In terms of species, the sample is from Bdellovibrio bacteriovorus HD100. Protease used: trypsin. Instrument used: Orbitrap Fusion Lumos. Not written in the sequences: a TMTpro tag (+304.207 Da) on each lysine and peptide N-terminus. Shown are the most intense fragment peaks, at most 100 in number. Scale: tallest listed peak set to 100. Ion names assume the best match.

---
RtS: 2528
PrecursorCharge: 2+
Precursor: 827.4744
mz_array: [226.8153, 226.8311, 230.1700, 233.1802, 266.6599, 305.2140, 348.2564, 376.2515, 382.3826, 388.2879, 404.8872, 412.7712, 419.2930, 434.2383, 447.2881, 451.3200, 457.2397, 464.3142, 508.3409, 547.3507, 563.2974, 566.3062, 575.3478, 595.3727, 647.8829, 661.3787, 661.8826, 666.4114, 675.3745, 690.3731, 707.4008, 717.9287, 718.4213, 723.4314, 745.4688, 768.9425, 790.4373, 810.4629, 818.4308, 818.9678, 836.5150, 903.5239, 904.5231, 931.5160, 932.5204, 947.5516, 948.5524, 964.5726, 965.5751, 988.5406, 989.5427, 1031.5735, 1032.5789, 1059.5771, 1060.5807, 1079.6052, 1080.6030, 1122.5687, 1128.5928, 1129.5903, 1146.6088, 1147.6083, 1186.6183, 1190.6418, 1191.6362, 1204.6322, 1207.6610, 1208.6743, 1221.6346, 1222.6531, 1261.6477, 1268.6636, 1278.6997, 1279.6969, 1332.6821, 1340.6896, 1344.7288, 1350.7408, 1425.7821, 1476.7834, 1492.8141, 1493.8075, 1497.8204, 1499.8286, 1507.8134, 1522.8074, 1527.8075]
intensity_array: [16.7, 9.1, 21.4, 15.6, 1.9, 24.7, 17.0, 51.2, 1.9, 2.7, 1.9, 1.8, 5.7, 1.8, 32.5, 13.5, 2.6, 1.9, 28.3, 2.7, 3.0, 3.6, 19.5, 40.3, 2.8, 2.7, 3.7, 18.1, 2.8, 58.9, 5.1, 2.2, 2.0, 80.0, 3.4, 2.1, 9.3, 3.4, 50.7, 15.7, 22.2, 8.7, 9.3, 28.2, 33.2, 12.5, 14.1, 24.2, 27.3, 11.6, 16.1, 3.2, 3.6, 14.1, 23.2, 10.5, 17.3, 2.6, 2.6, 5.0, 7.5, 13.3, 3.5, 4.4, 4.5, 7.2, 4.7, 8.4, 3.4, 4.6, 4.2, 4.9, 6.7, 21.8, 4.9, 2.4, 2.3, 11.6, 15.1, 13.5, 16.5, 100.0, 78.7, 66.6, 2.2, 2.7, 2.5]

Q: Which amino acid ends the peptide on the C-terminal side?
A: Lysine, written K.

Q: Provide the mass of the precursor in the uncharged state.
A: (m/z − 1.00728) × 2 = 1652.934 Da.

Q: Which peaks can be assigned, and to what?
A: 451.3200 y1 +K, 508.3409 y2 +G, 595.3727 y3 +S, 666.4114 y4 +A, 723.4314 y5 +G, 836.5150 y6 +I, 964.5726 y7 +Q, 1079.6052 y8 +D, 1207.6610 y9 +Q, 1278.6997 y10 +A, 376.2515 b1 +A, 447.2881 b2 +A, 575.3478 b3 +Q, 690.3731 b4 +D, 818.4308 b5 +Q, 931.5160 b6 +I, 988.5406 b7 +G, 1059.5771 b8 +A, 1146.6088 b9 +S, 947.5516 y7-NH3, 1190.6418 y9-NH3, 1128.5928 b9-H2O, 1129.5903 b9-NH3, 348.2564 a1, 419.2930 a2, 547.3507 a3, 790.4373 a5, 903.5239 a6, 1031.5735 a8, 818.9678 prec-NH3²⁺, 305.2140 tag ion, 904.5231 a6 isotope, 932.5204 b6 isotope, 948.5524 y7-NH3 isotope, 965.5751 y7 isotope, 1032.5789 a8 isotope, 1191.6362 y9-NH3 isotope

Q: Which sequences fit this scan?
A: AAQDQIGASGK
Probability: 99%